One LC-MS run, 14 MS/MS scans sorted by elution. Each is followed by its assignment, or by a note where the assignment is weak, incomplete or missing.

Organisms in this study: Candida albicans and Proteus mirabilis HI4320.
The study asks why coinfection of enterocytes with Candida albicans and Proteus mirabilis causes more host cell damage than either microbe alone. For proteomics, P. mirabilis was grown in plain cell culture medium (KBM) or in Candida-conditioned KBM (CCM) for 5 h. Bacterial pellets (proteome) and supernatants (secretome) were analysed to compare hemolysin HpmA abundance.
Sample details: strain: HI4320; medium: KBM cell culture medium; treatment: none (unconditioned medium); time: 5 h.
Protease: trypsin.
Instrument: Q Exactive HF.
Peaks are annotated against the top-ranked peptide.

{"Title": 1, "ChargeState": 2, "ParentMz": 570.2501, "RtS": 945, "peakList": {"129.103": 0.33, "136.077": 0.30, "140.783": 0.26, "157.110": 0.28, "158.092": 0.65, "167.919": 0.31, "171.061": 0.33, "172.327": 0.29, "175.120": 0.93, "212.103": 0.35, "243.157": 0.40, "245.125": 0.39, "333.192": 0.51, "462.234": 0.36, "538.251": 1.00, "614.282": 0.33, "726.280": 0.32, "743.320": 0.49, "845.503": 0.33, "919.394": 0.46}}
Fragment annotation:
mz,ion
175.120,y1 +R
333.192,y3 +AS
462.234,y4 +E
157.110,y1-H2O
158.092,y1-NH3
245.125,y2-NH3
919.394,y8-CH4SO
243.157,a2
538.251,parent-CH4SO^2
Matches:
1) RNM[+15.9949]MEEASR (55%)
2) RNMM[+15.9949]EEASR (35%)
The site of the modification is ambiguous.

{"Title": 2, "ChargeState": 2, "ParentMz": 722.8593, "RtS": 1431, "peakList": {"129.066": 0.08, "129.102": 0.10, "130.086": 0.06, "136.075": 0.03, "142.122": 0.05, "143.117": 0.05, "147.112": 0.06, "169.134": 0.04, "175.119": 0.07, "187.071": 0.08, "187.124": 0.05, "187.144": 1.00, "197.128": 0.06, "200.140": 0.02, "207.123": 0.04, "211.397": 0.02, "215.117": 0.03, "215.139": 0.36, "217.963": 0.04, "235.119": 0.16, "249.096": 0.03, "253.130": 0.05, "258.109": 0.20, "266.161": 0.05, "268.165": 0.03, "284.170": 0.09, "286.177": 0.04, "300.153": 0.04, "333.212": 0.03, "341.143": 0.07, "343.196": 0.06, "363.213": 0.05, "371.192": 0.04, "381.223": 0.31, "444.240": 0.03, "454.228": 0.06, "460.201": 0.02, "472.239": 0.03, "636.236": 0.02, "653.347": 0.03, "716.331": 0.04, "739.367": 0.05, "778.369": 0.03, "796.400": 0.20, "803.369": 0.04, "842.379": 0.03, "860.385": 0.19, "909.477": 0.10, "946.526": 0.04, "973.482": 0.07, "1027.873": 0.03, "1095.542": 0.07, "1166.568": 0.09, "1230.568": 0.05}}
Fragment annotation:
mz,ion
147.112,y1 +K
284.170,y2 +H
381.223,y3 +P
716.331,y6 +STM[+15.9949]
803.369,y7 +S
860.385,y8 +G
973.482,y9 +I
1230.568,y12 +AGE
215.139,b2 +TI
286.177,b3 +A
343.196,b4 +G
472.239,b5 +E
129.102,y1-H2O
130.086,y1-NH3
266.161,y2-H2O
363.213,y3-H2O
739.367,y7-CH4SO
842.379,y8-H2O
909.477,y9-CH4SO
1095.542,y11-CH4SO
1166.568,y12-CH4SO
197.128,b2-H2O
268.165,b3-H2O
454.228,b5-H2O
187.144,a2
129.066,int(AG)
187.071,int(GE)
207.123,int(PH-CO)
235.119,int(PH)
258.109,int(AGE)
300.153,int(GEI)
371.192,int(IAGE)
Matches:
1) TIAGEIGSSTM[+15.9949]PHK (99%)
Precursor mass error: +0.9 ppm
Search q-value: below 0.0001

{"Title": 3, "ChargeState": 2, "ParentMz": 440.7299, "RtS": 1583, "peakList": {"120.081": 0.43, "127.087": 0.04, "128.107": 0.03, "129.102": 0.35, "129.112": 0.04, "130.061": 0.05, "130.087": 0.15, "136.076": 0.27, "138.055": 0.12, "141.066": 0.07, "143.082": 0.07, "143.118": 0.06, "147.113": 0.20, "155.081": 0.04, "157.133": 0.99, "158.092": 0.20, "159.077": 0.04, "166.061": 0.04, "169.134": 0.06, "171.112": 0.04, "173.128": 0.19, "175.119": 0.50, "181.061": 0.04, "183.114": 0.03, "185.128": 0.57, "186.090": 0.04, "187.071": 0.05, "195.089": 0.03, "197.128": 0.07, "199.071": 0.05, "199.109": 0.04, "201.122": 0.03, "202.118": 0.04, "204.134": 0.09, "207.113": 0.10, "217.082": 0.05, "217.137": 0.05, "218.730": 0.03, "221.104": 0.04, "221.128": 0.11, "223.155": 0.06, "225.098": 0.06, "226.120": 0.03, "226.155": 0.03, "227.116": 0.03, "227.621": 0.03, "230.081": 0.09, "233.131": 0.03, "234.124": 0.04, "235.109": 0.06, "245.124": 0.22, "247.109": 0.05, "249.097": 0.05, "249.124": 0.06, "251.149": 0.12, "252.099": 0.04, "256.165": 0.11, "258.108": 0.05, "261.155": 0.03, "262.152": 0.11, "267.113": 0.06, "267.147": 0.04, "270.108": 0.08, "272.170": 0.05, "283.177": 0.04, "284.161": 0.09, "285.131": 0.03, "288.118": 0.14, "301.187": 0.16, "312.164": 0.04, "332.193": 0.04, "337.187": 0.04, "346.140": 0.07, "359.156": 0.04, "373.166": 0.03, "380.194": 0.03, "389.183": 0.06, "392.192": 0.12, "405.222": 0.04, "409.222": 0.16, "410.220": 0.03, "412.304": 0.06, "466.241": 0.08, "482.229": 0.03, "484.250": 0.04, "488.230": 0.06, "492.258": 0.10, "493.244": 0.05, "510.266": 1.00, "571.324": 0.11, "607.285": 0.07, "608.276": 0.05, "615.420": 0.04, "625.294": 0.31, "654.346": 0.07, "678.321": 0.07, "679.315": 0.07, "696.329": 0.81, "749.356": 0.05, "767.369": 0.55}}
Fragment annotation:
mz,ion
175.119,y1 +R
262.152,y2 +S
409.222,y3 +F
510.266,y4 +T
625.294,y5 +D
696.329,y6 +A
767.369,y7 +A
185.128,b2 +LA
256.165,b3 +A
158.092,y1-NH3
245.124,y2-NH3
392.192,y3-NH3
492.258,y4-H2O
493.244,y4-NH3
607.285,y5-H2O
678.321,y6-H2O
749.356,y7-H2O
157.133,a2
143.082,int(AA)
159.077,int(AD-CO)
187.071,int(AD)
199.071,int(DT-H2O)
207.113,int(FS-CO)
217.082,int(DT)
221.128,int(TF-CO)
235.109,int(FS)
249.124,int(TF)
258.108,int(AAD)
270.108,int(ADT-H2O)
288.118,int(ADT)
359.156,int(AADT)
120.081,imm(F)
129.112,imm(R)
Matches:
1) LAADTFSR (99%)
Precursor mass error: +0.2 ppm
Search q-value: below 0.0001

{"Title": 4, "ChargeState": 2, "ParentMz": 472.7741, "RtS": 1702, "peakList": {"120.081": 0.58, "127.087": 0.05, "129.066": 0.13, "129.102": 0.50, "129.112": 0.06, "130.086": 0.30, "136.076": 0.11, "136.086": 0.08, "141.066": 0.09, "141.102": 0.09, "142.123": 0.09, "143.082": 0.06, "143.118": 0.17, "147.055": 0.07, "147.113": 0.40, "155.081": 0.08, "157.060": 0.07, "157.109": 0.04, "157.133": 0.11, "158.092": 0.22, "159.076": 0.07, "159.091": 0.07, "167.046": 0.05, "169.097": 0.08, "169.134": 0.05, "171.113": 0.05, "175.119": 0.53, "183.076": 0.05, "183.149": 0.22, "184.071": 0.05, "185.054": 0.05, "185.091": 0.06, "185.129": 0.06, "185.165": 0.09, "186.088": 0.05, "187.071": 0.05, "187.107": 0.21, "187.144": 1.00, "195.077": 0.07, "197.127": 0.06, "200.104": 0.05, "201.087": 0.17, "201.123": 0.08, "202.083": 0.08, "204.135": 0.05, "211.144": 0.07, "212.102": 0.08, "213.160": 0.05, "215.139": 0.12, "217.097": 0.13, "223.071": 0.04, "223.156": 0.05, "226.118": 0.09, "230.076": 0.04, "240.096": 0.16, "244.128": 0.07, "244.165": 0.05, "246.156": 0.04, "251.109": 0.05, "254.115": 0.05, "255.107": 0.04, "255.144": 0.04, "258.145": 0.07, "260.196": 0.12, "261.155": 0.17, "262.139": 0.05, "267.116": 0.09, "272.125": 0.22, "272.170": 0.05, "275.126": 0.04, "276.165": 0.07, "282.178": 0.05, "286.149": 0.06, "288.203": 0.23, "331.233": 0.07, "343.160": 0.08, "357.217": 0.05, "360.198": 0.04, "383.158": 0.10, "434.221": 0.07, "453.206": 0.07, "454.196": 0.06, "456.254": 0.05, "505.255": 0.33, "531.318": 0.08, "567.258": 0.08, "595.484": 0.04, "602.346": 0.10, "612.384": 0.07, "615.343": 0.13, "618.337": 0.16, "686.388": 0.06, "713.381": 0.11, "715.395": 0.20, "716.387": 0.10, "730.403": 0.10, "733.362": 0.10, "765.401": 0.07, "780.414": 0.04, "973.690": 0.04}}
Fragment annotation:
mz,ion
147.113,y1 +K
260.196,y2 +L
331.233,y3 +A
531.318,y5 +AE
602.346,y6 +A
730.403,y7 +Q
215.139,b2 +TL
129.102,y1-H2O
130.086,y1-NH3
713.381,y7-NH3
197.127,b2-H2O
780.414,b8-H2O
187.144,a2
254.115,int(AAE-H2O)
272.125,int(AAE)
343.160,int(AAEA)
Matches:
1) TLQAAEALK (99%)
Precursor mass error: -0.2 ppm
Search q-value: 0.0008

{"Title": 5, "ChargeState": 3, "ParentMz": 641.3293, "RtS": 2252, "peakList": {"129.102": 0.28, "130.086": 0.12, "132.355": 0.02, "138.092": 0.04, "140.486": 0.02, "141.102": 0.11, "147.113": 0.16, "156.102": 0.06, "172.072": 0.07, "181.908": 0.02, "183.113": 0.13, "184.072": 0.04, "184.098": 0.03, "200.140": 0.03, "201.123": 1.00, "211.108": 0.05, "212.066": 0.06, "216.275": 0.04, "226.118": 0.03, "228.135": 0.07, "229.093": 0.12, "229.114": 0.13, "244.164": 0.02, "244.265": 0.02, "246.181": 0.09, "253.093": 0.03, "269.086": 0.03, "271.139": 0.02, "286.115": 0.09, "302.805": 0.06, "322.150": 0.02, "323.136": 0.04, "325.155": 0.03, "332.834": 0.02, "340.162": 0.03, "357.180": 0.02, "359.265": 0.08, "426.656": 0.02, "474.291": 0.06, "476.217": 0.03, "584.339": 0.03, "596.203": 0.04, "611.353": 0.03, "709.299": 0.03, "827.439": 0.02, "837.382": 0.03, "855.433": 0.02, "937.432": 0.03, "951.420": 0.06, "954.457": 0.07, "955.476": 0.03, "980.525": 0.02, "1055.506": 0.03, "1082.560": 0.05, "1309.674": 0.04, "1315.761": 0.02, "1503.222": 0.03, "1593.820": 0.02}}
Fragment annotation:
mz,ion
147.113,y1 +K
246.181,y2 +V
359.265,y3 +L
474.291,y4 +D
611.353,y5 +H
954.457,y8 +DNN
1082.560,y9 +K
1309.674,y12 +GGL
229.114,b2 +DL
129.102,y1-H2O
130.086,y1-NH3
937.432,y8-NH3
211.108,b2-H2O
325.155,b3-H2O
201.123,a2
172.072,int(NG)
200.140,int(LN-CO)
228.135,int(LN)
229.093,int(NN)
253.093,int(HD)
271.139,int(NGV)
286.115,int(NNG)
Matches:
1) DLNNGVGGLKDNNHDLVK (99%)
Precursor mass error: +0.4 ppm
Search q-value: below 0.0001

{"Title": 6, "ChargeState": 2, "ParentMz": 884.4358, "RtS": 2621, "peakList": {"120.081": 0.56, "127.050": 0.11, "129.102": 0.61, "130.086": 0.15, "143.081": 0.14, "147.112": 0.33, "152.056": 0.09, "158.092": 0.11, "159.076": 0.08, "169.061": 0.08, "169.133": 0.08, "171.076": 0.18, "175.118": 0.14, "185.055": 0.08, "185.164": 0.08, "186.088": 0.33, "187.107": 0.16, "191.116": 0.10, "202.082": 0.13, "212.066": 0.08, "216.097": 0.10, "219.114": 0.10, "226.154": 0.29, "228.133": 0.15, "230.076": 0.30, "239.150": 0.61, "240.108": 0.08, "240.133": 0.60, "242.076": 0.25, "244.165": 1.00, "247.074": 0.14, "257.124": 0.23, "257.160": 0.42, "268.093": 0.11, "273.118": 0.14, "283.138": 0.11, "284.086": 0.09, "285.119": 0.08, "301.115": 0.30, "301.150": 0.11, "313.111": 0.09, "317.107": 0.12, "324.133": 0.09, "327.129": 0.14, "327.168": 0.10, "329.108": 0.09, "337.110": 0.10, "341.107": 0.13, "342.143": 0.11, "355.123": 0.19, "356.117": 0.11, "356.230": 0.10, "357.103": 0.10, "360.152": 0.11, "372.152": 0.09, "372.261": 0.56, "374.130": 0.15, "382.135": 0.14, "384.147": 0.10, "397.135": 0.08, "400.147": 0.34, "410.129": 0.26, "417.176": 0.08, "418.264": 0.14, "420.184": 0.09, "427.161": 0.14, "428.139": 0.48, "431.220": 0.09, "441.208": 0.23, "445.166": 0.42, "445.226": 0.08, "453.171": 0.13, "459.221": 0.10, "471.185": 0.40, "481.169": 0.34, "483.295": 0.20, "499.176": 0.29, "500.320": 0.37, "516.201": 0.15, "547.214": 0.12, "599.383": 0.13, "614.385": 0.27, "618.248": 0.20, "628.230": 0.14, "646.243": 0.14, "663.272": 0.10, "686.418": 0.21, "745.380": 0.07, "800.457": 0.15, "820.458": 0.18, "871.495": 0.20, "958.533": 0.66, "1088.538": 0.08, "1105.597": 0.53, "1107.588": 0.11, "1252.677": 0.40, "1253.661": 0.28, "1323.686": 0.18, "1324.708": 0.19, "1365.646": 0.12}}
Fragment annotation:
mz,ion
147.112,y1 +K
244.165,y2 +P
372.261,y3 +K
500.320,y4 +Q
599.383,y5 +V
686.418,y6 +S
800.457,y7 +N
871.495,y8 +A
958.533,y9 +S
1105.597,y10 +F
1252.677,y11 +F
1323.686,y12 +A
374.130,b4
445.166,b5 +A
516.201,b6 +A
663.272,b7 +F
129.102,y1-H2O
130.086,y1-NH3
226.154,y2-H2O
483.295,y4-NH3
127.050,b2-H2O
242.076,b3-H2O
356.117,b4-H2O
357.103,b4-NH3
427.161,b5-H2O
428.139,b5-NH3
499.176,b6-NH3
646.243,b7-NH3
257.124,int(NAA)
273.118,int(SAN)
283.138,int(NSV-H2O)
301.115,int(DNA)
301.150,int(NSV)
317.107,int(SDN)
356.230,int(VQK)
360.152,int(SANS)
372.152,int(DNAA)
420.184,int(FSAN)
120.081,imm(F)
Matches:
1) GSDNAAFFSANSVQKPK (99%)
Precursor mass error: -1.0 ppm
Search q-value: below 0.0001

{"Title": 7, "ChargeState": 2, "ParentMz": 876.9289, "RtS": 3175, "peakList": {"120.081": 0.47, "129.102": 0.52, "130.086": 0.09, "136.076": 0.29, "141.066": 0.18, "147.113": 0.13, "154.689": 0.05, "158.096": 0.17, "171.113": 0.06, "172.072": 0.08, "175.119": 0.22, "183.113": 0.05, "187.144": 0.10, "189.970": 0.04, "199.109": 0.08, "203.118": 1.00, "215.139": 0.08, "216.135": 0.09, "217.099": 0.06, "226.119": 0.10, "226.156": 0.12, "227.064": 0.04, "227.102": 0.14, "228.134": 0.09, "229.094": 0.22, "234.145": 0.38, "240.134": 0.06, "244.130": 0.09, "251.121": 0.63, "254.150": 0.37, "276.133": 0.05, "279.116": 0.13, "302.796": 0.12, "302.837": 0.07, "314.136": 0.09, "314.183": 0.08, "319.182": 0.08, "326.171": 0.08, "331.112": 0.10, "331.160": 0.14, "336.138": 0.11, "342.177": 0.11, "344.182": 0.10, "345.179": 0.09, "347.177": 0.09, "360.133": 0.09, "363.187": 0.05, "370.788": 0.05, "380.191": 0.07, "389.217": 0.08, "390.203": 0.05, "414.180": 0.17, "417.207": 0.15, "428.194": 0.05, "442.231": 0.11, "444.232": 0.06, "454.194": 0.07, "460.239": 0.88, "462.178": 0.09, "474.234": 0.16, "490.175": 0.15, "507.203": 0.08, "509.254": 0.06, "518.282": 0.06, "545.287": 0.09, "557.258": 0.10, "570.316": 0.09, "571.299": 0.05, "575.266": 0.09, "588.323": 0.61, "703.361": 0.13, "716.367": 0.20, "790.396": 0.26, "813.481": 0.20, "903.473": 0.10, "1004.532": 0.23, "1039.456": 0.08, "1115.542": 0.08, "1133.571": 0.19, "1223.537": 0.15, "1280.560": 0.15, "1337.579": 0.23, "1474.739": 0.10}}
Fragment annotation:
mz,ion
147.113,y1 +K
234.145,y2 +S
363.187,y3 +E
460.239,y4 +P
703.361,y6 +DK
790.396,y7 +S
903.473,y8 +L
1004.532,y9 +T
1133.571,y10 +E
1474.739,y14
279.116,b2 +FM
336.138,b3 +G
507.203,b5 +GN
129.102,y1-H2O
130.086,y1-NH3
216.135,y2-H2O
345.179,y3-H2O
442.231,y4-H2O
490.175,b5-NH3
251.121,a2
229.094,int(GGN)
314.136,int(PES)
326.171,int(LET-H2O)
331.160,int(SDK)
342.177,int(GGNL)
344.182,int(LET)
360.133,int(MGGN)
120.081,imm(F)
Matches:
1) FMGGNLETLSDKPESK (98%)
Precursor mass error: +1.9 ppm
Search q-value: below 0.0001

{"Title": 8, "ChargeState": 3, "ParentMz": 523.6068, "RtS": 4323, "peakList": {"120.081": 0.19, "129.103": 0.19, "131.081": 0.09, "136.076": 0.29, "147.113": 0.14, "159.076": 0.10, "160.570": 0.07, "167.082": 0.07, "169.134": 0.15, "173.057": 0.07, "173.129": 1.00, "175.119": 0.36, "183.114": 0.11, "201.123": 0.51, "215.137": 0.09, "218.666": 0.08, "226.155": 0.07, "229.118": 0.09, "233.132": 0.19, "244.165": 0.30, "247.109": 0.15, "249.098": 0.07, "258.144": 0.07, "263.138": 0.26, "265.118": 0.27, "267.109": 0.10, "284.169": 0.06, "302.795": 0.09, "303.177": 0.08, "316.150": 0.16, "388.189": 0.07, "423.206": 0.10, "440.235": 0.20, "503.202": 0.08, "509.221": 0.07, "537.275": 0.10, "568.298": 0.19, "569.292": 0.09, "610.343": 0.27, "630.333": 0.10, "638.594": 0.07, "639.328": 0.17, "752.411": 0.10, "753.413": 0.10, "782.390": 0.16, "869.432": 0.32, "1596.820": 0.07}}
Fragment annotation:
mz,ion
175.119,y1 +R
303.177,y2 +Q
440.235,y3 +H
610.343,y5 +GL
782.390,y7 +GD
869.432,y8 +S
159.076,b2 +AS
423.206,y3-NH3
569.292,b6-H2O
131.081,a2
244.165,a3
258.144,int(LSG)
316.150,int(SLD)
Matches:
1) ASLSLDLSGDGLHQR (99%)
Precursor mass error: +2.0 ppm
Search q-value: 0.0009

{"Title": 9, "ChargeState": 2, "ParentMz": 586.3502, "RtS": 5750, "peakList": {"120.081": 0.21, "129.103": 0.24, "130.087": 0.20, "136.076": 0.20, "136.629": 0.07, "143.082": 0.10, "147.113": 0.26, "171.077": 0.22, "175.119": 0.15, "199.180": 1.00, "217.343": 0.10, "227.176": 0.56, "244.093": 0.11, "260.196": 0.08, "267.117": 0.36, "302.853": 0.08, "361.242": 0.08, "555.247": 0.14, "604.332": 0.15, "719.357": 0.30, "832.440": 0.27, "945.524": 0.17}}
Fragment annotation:
mz,ion
147.113,y1 +K
260.196,y2 +L
361.242,y3 +T
604.332,y5 +QD
719.357,y6 +D
832.440,y7 +I
945.524,y8 +I
227.176,b2 +LL
129.103,y1-H2O
130.087,y1-NH3
199.180,a2
244.093,int(DQ)
Matches:
1) LLIIDQDTLK (99%)
Precursor mass error: -0.1 ppm
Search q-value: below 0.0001

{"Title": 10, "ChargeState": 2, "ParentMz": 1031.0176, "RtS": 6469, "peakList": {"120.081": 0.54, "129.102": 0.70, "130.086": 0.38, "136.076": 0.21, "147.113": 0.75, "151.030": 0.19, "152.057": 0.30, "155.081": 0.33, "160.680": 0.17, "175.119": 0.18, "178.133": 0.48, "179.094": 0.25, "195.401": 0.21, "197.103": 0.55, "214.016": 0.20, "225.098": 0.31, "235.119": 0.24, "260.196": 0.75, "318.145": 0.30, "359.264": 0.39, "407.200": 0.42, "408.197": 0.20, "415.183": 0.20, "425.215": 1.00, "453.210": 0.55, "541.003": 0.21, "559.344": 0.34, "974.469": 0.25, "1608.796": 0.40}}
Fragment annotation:
mz,ion
147.113,y1 +K
260.196,y2 +L
359.264,y3 +V
559.344,y5 +AE
1608.796,y15
974.469,y18^2 +DSH
453.210,b4
129.102,y1-H2O
130.086,y1-NH3
425.215,a4
155.081,int(PG)
197.103,int(SH-CO)
225.098,int(SH)
235.119,int(HP)
318.145,int(PGY)
415.183,int(VDAE)
120.081,imm(F)
136.076,imm(Y)
Matches:
1) IDSHPGYVNTGFVDAEVLK (90%)
Precursor mass error: -0.4 ppm
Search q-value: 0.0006

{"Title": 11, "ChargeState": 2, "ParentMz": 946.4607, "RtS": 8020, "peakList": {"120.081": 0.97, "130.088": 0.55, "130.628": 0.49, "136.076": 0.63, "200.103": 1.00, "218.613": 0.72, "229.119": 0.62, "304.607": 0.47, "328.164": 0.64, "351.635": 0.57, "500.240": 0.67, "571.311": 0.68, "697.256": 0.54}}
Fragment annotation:
mz,ion
200.103,b2 +AQ
328.164,b3 +Q
130.088,y1-NH3
Matches:
1) AQQLGITPEAM[+15.9949]IEEMSK (35%)
2) AQQLGITPEAMIEEM[+15.9949]SK (25%)
3) another sequence or form (40%)
The site of the modification is ambiguous.

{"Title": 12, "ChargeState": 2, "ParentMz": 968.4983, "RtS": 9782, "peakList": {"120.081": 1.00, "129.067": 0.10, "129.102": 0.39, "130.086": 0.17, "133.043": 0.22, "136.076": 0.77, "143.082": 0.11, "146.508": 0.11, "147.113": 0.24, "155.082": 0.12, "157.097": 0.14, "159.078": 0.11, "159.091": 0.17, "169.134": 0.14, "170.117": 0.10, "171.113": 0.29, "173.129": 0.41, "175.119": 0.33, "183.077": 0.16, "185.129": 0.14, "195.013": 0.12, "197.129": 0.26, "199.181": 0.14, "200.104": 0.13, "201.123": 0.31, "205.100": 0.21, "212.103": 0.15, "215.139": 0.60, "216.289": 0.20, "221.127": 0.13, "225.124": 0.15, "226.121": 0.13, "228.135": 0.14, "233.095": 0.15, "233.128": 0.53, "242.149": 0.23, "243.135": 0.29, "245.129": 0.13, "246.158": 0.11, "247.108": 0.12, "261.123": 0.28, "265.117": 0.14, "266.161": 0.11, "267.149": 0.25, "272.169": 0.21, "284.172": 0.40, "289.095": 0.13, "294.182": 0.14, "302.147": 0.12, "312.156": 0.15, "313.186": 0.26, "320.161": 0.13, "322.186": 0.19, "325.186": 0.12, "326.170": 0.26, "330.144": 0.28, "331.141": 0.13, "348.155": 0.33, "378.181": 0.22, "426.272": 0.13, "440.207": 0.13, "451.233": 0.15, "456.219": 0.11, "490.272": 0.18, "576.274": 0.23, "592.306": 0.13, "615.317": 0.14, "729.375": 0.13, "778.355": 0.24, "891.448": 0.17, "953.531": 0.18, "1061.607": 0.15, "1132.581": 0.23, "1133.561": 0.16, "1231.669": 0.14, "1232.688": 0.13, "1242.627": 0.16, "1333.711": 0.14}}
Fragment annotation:
mz,ion
147.113,y1 +K
284.172,y2 +H
576.274,y4 +YE
778.355,y6 +AM
891.448,y7 +I
1132.581,y10 +GAL
243.135,b2 +EI
129.102,y1-H2O
130.086,y1-NH3
266.161,y2-H2O
267.149,y2-NH3
225.124,b2-H2O
326.170,b3-H2O
215.139,a2
242.149,int(LGA)
330.144,int(PYS-H2O)
348.155,int(PYS)
136.076,imm(Y)
Matches:
1) EITPYSLGALIAMYEHK (90%)
Precursor mass error: +0.4 ppm
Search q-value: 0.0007

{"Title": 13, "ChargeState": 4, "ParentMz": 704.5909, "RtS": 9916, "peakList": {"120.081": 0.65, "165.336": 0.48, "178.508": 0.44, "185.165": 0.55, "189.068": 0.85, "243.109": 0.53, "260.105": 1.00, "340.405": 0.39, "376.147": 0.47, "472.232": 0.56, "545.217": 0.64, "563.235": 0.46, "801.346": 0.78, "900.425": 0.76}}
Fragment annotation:
mz,ion
472.232,y4
801.346,y7 +AEE
900.425,y8 +V
189.068,b2 +MG
260.105,b3 +A
563.235,b6 +MAT
545.217,b6-H2O
243.109,int(NQ)
Matches:
1) MGAMATINQVLDQETAQLVAEEMGHK (60%)
2) another sequence or form (40%)

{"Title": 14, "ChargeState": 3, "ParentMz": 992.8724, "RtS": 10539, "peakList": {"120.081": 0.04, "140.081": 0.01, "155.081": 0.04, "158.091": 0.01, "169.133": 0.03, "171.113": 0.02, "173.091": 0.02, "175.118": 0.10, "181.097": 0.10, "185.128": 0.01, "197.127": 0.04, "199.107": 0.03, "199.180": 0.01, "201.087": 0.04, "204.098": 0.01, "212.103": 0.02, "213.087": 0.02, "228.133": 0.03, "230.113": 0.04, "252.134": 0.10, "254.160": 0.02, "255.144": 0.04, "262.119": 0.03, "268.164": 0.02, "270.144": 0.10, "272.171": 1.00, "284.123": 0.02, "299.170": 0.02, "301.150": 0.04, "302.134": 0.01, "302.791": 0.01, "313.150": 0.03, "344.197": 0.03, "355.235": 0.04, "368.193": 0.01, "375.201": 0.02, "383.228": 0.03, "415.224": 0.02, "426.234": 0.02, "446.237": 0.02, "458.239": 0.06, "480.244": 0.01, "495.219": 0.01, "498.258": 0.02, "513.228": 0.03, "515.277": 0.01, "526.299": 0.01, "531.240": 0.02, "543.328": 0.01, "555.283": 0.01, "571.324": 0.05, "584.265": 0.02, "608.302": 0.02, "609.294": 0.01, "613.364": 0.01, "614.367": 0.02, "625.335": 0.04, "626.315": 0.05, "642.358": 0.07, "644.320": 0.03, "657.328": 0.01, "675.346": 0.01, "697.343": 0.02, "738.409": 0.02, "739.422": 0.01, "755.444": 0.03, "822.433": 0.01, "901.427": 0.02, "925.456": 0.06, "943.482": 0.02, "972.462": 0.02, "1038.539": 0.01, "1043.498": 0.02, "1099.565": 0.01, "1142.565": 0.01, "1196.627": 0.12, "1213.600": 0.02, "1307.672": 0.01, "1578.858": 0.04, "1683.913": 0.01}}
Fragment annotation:
mz,ion
175.118,y1 +R
272.171,y2 +P
613.364,y5 +ILD
415.224,y7^2 +SE
943.482,y8 +N
1099.565,y10 +GV
1196.627,y11 +P
1578.858,y15
201.087,b2 +AE
302.134,b3 +T
531.240,b5 +QT
644.320,b6 +L
158.091,y1-NH3
254.160,y2-H2O
255.144,y2-NH3
284.123,b3-H2O
513.228,b5-H2O
626.315,b6-H2O
822.433,b8-H2O
173.091,a2
155.081,int(PG)
169.133,int(PV-CO)
171.113,int(PT-CO)
181.097,int(PT-H2O)
185.128,int(LA)
197.127,int(PV)
199.107,int(PT)
212.103,int(TQ-H2O)
213.087,int(DP)
228.133,int(NL)
230.113,int(TQ)
252.134,int(PTA-H2O)
262.119,int(FN)
268.164,int(LPG)
270.144,int(PTA)
299.170,int(NLA)
301.150,int(VNS)
344.197,int(PVF)
368.193,int(PGVN)
375.201,int(FNL)
383.228,int(AIPT)
446.237,int(FNLA)
458.239,int(PVFN)
571.324,int(PVFNL)
584.265,int(PGVNSE)
642.358,int(PVFNLA)
120.081,imm(F)
Matches:
1) AETQTLPVFNLAIPTALPGVNSEILDPR (90%)
Precursor mass error: -0.5 ppm
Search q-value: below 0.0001